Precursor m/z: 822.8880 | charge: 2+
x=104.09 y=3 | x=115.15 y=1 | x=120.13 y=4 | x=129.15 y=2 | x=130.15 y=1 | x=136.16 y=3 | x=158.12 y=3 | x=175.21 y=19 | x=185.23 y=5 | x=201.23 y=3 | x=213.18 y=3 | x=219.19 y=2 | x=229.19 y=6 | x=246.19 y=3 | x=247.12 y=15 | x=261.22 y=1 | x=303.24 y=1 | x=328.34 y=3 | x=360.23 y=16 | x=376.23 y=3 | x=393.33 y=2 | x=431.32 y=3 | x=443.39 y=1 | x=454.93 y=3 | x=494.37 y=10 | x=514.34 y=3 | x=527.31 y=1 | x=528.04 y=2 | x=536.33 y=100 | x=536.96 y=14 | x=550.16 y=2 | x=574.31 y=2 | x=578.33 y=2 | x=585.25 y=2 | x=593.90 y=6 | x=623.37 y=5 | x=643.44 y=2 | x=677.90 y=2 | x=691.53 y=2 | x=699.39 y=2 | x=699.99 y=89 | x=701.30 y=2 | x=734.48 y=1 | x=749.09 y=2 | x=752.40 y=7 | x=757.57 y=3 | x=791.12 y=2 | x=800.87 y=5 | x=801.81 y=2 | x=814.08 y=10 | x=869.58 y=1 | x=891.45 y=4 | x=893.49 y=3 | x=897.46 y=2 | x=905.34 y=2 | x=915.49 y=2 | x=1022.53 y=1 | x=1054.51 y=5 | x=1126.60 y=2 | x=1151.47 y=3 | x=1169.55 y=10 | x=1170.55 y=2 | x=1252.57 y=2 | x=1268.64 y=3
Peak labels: y1 at 175.21, y2 at 246.19, y3 at 393.33, y4 at 494.37, y5 at 623.37, y6 at 752.40, y7^2 at 454.93, y8^2 at 536.33, y9^2 at 593.90, y10^2 at 643.44, y11^2 at 699.99, y12^2 at 757.57, b2 at 247.12, b3 at 360.23, b5 at 574.31, b7 at 893.49, b8 at 1022.53, b9 at 1151.47, b10 at 1252.57, y1-17 at 158.12, y3-17 at 376.23, y7-17 at 891.45, y8-17 at 1054.51, y9-17 at 1169.55, y10-17 at 1268.64, a2 at 219.19, a4 at 431.32, precursor-18^2 at 814.08, immonium F at 120.13, immonium Y at 136.16, y9-17 isotope at 1170.55
Candidate peptides:
- MDLVDYREETFAR	99%
Mods: none
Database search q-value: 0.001
Observed mass: 1643.761 Da
Order not fixed by the main ion series: none

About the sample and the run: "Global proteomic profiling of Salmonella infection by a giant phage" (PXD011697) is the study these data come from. The sample: organism: Salmonella enterica serovar Typhimurium; material: cells; medium: M9CA medium with glucose. The digest was prepared with trypsin. Recorded on Orbitrap Fusion Lumos. The fragment scans are low resolution (about ±0.5 m/z).